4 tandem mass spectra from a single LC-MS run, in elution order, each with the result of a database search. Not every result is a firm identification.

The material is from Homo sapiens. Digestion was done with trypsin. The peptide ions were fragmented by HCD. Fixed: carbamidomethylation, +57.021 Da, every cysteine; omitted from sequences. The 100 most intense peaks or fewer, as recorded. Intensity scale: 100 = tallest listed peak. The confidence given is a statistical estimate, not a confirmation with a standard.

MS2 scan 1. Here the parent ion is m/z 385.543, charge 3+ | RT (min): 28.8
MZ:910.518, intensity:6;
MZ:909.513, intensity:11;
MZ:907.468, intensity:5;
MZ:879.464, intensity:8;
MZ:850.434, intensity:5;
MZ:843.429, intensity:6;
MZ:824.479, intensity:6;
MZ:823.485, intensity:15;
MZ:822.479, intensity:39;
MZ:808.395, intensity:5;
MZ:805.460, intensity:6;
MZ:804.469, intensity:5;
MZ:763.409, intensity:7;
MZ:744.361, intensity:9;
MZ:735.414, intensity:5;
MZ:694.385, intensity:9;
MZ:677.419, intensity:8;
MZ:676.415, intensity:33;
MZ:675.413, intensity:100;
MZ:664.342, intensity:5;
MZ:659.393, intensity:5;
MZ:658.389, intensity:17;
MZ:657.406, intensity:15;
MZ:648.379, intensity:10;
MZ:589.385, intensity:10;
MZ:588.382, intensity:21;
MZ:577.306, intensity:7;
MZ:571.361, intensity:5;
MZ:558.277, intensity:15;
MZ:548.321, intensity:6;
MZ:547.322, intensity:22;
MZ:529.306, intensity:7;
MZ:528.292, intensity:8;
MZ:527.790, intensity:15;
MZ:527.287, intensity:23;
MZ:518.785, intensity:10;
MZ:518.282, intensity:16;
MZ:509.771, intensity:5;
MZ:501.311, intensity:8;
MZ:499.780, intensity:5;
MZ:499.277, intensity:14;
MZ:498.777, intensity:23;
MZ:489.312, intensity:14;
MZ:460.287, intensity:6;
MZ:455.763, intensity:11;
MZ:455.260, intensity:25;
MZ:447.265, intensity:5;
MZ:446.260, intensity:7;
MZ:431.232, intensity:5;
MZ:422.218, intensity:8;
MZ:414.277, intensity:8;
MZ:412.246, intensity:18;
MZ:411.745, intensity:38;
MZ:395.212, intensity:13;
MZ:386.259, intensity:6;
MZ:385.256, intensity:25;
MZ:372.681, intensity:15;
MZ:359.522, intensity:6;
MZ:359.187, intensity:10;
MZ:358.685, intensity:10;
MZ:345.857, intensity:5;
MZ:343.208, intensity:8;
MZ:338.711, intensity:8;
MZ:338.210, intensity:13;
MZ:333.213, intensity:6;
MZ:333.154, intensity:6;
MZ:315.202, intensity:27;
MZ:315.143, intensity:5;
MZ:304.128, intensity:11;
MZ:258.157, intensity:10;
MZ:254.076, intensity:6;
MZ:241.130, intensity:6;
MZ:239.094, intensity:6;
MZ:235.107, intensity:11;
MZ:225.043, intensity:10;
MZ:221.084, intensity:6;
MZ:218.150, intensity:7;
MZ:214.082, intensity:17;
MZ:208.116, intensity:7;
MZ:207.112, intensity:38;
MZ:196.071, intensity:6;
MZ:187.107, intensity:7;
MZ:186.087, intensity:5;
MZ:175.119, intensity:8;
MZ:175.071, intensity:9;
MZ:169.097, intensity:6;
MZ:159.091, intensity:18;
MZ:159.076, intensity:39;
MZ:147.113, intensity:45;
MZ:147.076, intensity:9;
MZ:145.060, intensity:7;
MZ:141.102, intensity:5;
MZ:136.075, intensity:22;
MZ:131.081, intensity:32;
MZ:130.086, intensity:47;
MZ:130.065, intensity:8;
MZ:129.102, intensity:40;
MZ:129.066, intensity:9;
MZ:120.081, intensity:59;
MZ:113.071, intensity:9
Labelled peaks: y_1 147.113, y_3 333.213, y_4 489.312, y_5 588.382, y_6 675.413, y_6++ 338.210, y_7 822.479, y_7++ 411.745, y_8 909.513, y_8++ 455.260, y_9++ 498.777, y_10++ 527.287, b_2 159.076, y_1-H2O 129.102, y_1-NH3 130.086, y_3-H2O 315.202, y_5-NH3 571.361, y_6-H2O 657.406, y_6-NH3 658.389, y_7-H2O 804.469, y_7-NH3 805.460, y_8-H2O++ 446.260, y_10-H2O++ 518.282, a_2 131.081, int. GS 145.060, int. SS-CO 147.076, int. SV-H2O 169.097, int. SS 175.071, int. SV 187.107, int. SF-CO 207.112, int. SF 235.107, int. SVR 343.208, imm(F) 120.081, int. SF-CO 13C 208.116, y_6++ 13C 338.711, y_7++ 13C 412.246, y_8++ 13C 455.763, y_9++ 13C 499.277, y_9++ 13C2 499.780, y_10-H2O++ 13C 518.785, y_10++ 13C 527.790, y_10++ 13C2 528.292, y_5 13C 589.385, y_6-NH3 13C 659.393, y_6 13C 676.415, y_6 13C2 677.419, y_7 13C 823.485, y_8 13C 910.518
Candidate: TGSSFSVRSVK
ID confidence: 99%

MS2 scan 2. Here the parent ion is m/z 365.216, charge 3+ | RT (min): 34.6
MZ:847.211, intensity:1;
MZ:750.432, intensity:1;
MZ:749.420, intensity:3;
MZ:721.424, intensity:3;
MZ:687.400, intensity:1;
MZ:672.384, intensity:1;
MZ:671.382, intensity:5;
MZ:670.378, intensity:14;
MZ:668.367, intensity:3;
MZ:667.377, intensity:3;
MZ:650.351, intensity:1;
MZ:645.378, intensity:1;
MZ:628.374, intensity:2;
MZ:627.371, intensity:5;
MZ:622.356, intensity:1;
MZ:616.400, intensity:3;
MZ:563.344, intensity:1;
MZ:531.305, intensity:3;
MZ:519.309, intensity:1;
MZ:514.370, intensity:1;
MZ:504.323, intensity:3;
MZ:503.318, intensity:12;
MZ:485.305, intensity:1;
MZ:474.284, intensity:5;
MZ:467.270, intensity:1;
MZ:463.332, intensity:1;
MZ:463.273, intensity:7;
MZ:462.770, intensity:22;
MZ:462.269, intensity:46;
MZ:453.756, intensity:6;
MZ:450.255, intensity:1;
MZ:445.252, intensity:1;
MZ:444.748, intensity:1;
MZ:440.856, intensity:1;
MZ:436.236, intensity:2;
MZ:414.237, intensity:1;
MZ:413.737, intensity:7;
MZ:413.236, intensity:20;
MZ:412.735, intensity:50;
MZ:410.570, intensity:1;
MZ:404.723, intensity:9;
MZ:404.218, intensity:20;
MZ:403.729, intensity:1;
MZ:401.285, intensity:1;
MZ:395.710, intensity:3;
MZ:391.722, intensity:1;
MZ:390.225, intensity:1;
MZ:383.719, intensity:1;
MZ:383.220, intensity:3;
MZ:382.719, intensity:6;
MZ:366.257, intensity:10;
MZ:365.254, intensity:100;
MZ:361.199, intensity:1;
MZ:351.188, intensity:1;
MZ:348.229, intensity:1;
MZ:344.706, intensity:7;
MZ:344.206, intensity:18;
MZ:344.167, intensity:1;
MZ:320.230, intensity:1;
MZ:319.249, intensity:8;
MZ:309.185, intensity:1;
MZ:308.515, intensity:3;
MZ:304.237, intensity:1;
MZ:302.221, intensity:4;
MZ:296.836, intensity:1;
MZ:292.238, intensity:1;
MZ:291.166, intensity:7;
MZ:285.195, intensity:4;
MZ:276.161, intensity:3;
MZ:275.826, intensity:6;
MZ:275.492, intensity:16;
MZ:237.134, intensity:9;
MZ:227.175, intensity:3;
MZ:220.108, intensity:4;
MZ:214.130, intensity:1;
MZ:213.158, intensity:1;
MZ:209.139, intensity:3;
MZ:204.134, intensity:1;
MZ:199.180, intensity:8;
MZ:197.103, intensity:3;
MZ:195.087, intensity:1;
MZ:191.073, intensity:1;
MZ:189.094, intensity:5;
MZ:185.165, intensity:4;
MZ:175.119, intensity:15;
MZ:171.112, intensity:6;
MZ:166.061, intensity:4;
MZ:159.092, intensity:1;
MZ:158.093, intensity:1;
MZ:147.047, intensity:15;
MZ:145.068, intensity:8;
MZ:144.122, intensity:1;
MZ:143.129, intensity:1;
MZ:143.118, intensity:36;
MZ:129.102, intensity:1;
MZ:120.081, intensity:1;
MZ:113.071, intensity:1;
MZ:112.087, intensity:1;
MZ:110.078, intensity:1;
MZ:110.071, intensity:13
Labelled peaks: y_1 175.119, y_2 361.199, y_3 474.284, y_5 687.400, y_5++ 344.206, y_6++ 412.735, y_6+++ 275.492, y_7++ 462.269, y_7+++ 308.515, b_2 171.112, y_1-NH3 158.093, y_2-NH3 344.167, y_5-NH3 670.378, y_6-NH3++ 404.218, y_7-NH3++ 453.756, a_2 143.118, int. LV-CO 185.165, int. HG 195.087, int. VH-CO 209.139, int. LV 213.158, int. GR 214.130, int. VH 237.134, int. HGR 351.188, int. VHGR 450.255, imm(H) 110.071, imm(R-NH3) 112.087, imm(W) 159.092, a_2 13C 144.122, y_6+++ 13C 275.826, y_6+++ 13C2 276.161, y_5++ 13C 344.706, y_6-NH3++ 13C 404.723, y_6++ 13C 413.236, y_6++ 13C2 413.737, y_6++ 13C3 414.237, y_7++ 13C 462.770, y_7++ 13C2 463.273, y_5-NH3 13C 671.382, y_5-NH3 13C2 672.384
Candidate: GLVHGRLWR
ID confidence: 99%

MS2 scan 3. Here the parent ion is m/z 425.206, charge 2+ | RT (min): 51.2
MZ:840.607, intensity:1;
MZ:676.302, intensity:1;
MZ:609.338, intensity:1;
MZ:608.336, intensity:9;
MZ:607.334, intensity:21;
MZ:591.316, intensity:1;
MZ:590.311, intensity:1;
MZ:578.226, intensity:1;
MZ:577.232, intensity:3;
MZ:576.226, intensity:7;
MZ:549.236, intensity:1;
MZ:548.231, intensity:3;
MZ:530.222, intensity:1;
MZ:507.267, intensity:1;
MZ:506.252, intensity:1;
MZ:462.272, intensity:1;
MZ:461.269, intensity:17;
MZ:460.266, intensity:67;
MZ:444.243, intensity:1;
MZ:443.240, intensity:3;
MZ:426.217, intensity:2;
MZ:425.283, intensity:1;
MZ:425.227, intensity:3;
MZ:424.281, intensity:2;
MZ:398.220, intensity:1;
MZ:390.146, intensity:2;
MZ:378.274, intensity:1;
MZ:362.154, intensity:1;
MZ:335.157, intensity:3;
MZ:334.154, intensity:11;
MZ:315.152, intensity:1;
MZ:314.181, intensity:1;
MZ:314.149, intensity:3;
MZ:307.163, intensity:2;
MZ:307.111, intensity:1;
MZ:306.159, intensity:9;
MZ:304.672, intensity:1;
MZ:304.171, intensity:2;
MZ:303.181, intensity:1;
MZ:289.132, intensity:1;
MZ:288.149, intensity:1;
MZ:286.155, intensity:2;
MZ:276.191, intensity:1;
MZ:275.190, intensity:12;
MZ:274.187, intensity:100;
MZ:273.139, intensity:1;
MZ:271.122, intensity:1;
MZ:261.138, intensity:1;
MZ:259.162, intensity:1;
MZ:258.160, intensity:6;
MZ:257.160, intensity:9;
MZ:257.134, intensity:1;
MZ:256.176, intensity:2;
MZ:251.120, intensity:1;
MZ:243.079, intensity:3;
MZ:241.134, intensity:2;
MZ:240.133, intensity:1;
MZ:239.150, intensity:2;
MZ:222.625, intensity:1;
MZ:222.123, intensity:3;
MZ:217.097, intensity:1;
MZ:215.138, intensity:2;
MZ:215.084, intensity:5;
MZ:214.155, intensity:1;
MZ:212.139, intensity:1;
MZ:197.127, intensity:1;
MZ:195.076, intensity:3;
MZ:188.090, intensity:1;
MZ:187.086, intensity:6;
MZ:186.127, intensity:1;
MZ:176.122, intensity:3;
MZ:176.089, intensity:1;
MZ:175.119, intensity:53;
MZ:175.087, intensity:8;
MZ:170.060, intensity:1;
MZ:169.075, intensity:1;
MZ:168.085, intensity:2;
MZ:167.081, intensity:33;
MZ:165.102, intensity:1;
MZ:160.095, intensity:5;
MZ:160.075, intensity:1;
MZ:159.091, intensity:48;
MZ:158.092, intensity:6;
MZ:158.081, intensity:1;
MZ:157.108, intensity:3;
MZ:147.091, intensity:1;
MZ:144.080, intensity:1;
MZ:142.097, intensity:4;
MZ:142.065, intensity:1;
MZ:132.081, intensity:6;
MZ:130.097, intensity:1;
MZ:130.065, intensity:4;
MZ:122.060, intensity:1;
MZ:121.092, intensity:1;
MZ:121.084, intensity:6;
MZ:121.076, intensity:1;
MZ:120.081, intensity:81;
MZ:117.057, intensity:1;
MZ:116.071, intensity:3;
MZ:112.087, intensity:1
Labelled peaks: y_1 175.119, y_2 274.187, y_3 460.266, y_4 607.334, y_4++ 304.171, b_2 243.079, b_3 390.146, b_4 576.226, y_1-H2O 157.108, y_1-NH3 158.092, y_2-H2O 256.176, y_2-NH3 257.160, y_3-NH3 443.240, y_4-NH3 590.311, a_2 215.084, a_3 362.154, a_4 548.231, int. WV-CO 258.160, int. WV 286.155, int. FW-CO 306.159, int. FW 334.154, imm(R-NH3) 112.087, imm(F) 120.081, imm(W) 159.091, imm(F) 13C 121.084, imm(W) 13C 160.095, y_1 13C 176.122, int. WV-CO 13C 259.162, y_2 13C 275.190, y_2 13C2 276.191, y_4++ 13C 304.672, int. FW-CO 13C 307.163, int. FW 13C 335.157, y_3-NH3 13C 444.243, y_3 13C 461.269, y_3 13C2 462.272, a_4 13C 549.236, b_4 13C 577.232, y_4-NH3 13C 591.316, y_4 13C 608.336, y_4 13C2 609.338
Candidate: [Gln->pyro-Glu]-QMFWVR
ID confidence: 95%

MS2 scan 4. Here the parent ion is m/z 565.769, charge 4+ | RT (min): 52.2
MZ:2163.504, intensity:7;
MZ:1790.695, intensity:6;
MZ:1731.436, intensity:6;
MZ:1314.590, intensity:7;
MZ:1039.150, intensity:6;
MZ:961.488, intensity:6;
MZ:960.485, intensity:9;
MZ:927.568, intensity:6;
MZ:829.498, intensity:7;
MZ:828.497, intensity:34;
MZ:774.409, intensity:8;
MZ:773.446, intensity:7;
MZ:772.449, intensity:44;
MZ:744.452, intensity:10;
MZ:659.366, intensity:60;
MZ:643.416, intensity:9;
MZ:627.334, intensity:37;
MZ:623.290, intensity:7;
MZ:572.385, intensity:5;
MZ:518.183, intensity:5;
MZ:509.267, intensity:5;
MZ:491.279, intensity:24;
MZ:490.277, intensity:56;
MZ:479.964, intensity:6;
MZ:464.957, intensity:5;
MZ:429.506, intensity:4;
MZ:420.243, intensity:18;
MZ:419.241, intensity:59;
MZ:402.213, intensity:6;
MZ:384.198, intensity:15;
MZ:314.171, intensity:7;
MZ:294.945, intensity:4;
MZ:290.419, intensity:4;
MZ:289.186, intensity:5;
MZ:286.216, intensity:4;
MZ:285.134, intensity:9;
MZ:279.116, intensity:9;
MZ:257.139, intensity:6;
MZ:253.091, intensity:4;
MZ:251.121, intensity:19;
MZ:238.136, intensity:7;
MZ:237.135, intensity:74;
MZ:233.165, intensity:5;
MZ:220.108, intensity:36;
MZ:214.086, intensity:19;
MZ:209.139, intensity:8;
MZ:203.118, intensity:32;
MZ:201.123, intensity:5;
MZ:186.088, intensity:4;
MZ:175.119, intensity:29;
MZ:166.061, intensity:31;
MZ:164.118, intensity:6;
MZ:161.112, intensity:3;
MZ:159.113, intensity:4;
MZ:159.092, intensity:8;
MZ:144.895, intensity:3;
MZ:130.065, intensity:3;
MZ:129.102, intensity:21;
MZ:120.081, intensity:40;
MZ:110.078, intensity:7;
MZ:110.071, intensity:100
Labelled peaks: y_1 175.119, y_3 419.241, y_4 490.277, y_5 627.334, y_5++ 314.171, y_6 774.409, y_7 960.485, b_2 237.135, b_3 384.198, y_3-NH3 402.213, y_10-NH3 1314.590, a_2 209.139, int. SL 201.123, int. FM-CO 251.121, int. DH 253.091, int. HF-CO 257.139, int. FM 279.116, int. HF 285.134, imm(H) 110.071, imm(F) 120.081, imm(W) 159.092, b_2 13C 238.136, y_3 13C 420.243, y_4 13C 491.279, y_7 13C 961.488
Candidate: VHFMVSLDHSM[Oxidation]WFHAPFR
ID confidence: 55%
Lower-ranked matches: VHFM[Oxidation]VSLDHSMWFHAPFR [30%]
These differ only in where the modification sits.